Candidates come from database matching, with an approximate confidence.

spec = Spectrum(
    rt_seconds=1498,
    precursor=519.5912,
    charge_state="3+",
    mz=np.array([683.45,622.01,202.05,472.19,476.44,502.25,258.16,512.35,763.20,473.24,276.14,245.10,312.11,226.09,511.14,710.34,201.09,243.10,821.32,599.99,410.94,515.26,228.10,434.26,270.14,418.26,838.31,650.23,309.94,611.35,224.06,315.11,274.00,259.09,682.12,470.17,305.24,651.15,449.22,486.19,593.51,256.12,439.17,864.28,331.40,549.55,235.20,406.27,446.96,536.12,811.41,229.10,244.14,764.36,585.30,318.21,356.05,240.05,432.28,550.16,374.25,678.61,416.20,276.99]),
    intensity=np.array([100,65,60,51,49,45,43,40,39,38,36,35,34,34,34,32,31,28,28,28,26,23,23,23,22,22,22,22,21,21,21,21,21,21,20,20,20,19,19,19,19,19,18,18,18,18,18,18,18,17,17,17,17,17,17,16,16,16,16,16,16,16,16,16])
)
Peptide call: SNIGSFSTLNSHHR (confidence 99%)
Modifications: none
Chemical formula: C65H101N23O22
Protein: Uncharacterized protein YeaA (yeaA, O34803)
Residues: 62-75
Organism: Bacillus subtilis
Precursor neutral mass: 1555.752 Da
Stretches of unproven order: S1-N2, S5-F6, H13-R14
Ions assigned: {"b2": 202.05, "y2": 312.11, "b3": 315.11, "y3": 449.22, "y8++": 476.44, "b10-H2O++": 502.25, "b10++": 511.14, "y4": 536.12, "y10++": 593.51, "y11++": 622.01, "y5": 650.23, "y12++": 678.61, "y6": 763.20, "y6 M+1": 764.36, "y7": 864.28}

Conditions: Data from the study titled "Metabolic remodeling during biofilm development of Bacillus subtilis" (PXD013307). The biological material was derived from Bacillus subtilis subsp. subtilis NCIB 3610 = ATCC 6051 = DSM 10. Experimental condition: strain: NCIB 3610; material: pellicle biofilm cells; time: 32 h. The proteins were cleaved with trypsin. Dissociation method: HCD. Fragment m/z values are accurate only to about 0.5.